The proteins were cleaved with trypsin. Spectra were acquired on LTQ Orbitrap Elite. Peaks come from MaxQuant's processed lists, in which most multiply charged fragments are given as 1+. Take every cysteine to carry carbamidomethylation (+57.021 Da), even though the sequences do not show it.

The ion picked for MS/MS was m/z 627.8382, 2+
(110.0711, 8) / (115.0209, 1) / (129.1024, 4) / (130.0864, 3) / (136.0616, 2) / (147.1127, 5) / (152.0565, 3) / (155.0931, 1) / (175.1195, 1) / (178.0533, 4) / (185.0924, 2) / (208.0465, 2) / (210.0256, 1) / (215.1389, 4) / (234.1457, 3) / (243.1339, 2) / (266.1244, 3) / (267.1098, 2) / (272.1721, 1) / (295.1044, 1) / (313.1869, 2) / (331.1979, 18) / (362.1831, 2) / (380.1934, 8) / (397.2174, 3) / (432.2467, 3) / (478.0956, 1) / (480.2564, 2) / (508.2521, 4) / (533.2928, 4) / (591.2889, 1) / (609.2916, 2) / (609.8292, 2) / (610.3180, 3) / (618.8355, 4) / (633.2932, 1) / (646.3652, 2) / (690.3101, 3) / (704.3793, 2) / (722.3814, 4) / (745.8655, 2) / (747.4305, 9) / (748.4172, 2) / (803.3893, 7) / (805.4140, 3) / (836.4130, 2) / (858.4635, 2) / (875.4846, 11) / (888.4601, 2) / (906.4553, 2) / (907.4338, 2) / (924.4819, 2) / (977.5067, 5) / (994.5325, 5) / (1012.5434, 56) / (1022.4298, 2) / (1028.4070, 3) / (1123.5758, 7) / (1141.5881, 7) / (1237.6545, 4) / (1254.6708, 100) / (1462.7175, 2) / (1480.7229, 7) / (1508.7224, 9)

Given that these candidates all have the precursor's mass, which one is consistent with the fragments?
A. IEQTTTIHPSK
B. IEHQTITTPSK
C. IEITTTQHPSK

It's B: IEHQTITTPSK. How many b and y ions does each candidate match? 7 for A, 14 for B and 7 for C.

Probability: 99%
Fragment ions: 1254.6708: precursor; 1012.5434: y9; 331.1979: y3; 875.4846: y8; 747.4305: y7; 110.0711: immonium H; 380.1934: b3; 1123.5758: y10-H2O; 1141.5881: y10; 147.1127: y1; 994.5325: y9-H2O; 129.1024: y1-H2O; 722.3814: b6; 618.8355: precursor-H2O^2; 508.2521: b4; 533.2928: y5; 215.1389: a2; 234.1457: y2; 432.2467: y4; 266.1244: internal HQ; 805.4140: b7-H2O; 130.0864: y1-NH3; 858.4635: y8-NH3; 243.1339: b2; 704.3793: b6-H2O; 267.1098: internal EH; 362.1831: b3-H2O; 480.2564: a4; 924.4819: b8; 313.1869: y3-H2O; 185.0924: internal PS; 591.2889: b5-H2O